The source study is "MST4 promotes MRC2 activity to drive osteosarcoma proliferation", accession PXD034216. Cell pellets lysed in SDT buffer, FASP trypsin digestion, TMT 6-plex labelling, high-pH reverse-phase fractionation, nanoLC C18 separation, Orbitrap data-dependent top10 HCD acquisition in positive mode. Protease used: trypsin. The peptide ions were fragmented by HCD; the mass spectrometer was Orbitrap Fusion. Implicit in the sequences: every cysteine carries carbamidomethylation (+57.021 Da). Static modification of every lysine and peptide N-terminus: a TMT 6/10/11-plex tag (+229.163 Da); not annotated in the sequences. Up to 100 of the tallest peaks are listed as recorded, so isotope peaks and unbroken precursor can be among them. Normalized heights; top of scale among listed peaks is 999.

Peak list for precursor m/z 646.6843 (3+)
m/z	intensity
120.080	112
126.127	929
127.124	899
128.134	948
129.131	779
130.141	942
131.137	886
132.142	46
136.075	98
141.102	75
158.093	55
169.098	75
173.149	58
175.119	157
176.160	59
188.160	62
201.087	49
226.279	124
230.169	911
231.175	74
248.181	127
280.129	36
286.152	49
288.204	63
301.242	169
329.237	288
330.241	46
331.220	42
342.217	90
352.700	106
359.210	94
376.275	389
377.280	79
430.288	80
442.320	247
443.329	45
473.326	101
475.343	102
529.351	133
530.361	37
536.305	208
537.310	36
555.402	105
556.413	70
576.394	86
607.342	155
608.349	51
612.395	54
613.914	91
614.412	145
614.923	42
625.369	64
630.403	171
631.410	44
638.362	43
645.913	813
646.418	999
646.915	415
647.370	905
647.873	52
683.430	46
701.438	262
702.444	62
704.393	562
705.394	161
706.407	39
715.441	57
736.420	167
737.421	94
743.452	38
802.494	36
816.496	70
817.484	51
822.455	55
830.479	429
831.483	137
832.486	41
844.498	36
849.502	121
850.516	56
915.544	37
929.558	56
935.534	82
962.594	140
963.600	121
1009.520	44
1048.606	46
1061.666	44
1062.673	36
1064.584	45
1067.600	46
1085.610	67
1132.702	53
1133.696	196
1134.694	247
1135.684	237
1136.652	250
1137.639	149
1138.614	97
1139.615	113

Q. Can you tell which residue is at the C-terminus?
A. Lysine (K).

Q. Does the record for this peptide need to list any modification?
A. No.

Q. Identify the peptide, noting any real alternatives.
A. SIVTAEVSSMPACK - near certain, 99%

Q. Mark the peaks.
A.
  126.127 reporter
  127.124 reporter
  128.134 reporter
  129.131 reporter
  130.141 reporter
  131.137 reporter
  132.142 reporter iso1
  230.169 whole tag
  231.175 whole tag iso1
  352.700 y4++
  376.275 y1+
  377.280 y1+ iso1
  430.288 b2+
  529.351 b3+
  536.305 y2+
  537.310 y2+ iso1
  607.342 y3+
  608.349 y3+ iso1
  612.395 b4-H2O+
  630.403 b4+
  631.410 b4+ iso1
  683.430 b5-H2O+
  701.438 b5+
  702.444 b5+ iso1
  704.393 y4+
  705.394 y4+ iso1
  830.479 b6+
  831.483 b6+ iso1
  832.486 b6+ iso2
  929.558 b7+
  1085.610 b9-H2O+

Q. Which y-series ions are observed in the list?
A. y1, y2, y3 and y4.